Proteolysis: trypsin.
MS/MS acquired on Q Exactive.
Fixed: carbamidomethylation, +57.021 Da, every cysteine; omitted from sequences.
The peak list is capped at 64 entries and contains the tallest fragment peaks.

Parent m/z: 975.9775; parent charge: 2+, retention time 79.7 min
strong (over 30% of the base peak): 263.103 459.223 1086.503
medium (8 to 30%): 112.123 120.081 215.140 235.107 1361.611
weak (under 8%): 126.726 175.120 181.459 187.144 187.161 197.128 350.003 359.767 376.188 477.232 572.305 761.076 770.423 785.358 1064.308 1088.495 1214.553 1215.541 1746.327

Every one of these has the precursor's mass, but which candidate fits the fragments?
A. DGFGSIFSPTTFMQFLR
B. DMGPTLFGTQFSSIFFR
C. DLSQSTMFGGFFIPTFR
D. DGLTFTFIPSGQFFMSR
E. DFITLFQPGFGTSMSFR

E, that is, DFITLFQPGFGTSMSFR. Matched b and y ions: 1 for A, 1 for B, 1 for C, 1 for D and 8 for E.

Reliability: 0.99
Labelled peaks: 120.081 (imm. F); 175.120 (y1); 187.144 (internal IT-CO); 197.128 (internal IT-H2O); 215.140 (internal IT); 235.107 (a2); 263.103 (b2); 376.188 (b3); 459.223 (b4-H2O); 477.232 (b4); 572.305 (b5-H2O); 785.358 (y7); 1086.503 (y10); 1214.553 (y11); 1361.611 (y12)